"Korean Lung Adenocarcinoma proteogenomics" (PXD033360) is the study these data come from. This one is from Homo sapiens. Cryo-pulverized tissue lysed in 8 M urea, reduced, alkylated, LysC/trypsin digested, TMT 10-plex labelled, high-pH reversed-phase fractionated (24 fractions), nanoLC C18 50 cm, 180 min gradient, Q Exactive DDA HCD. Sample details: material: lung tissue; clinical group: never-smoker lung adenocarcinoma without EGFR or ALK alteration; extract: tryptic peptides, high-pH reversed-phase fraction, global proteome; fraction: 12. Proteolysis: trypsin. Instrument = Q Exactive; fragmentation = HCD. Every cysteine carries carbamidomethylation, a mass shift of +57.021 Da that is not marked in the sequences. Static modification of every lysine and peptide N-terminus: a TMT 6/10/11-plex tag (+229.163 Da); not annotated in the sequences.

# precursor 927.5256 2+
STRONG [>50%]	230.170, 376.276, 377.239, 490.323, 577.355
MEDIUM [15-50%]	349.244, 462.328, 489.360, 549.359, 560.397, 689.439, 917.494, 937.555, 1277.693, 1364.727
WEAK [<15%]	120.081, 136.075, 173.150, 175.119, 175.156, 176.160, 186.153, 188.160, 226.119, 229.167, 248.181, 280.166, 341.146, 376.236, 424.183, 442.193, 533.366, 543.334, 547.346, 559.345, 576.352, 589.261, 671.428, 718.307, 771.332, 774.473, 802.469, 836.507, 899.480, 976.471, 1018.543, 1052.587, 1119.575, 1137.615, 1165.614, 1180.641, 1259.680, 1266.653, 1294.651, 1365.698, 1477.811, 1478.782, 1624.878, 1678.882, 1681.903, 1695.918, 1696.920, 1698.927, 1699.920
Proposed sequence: FLSPQDTFEALK
ID confidence: near certain
Next best: none found
Elemental formula: C81[13C]8H138N16[15N]2O24 | Calculated mass: 1853.0340 Da | Mass error: +1.4 ppm | Intensity explained: 85% | Measured neutral mass: 1853.037 Da
Fragment annotation: 376.28 y1, 489.36 y2, 560.40 y3, 689.44 y4, 836.51 y5, 937.56 y6, 1052.59 y7, 1180.64 y8, 1277.69 y9, 1364.73 y10, 1477.81 y11, 377.24 b1, 490.32 b2, 577.36 b3, 802.47 b5, 917.49 b6, 1018.54 b7, 1165.61 b8, 1294.65 b9, 1365.70 b10, 1478.78 b11, 671.43 y4-18, 1259.68 y9-18, 559.35 b3-18, 899.48 b6-18, 349.24 a1, 462.33 a2, 549.36 a3, 774.47 a5, 1137.62 a8, 1266.65 a9, 226.12 int. PQ, 341.15 int. PQD, 442.19 int. PQDT, 589.26 int. PQDTF, 718.31 int. PQDTFE, 120.08 imm. F, 230.17 tag ion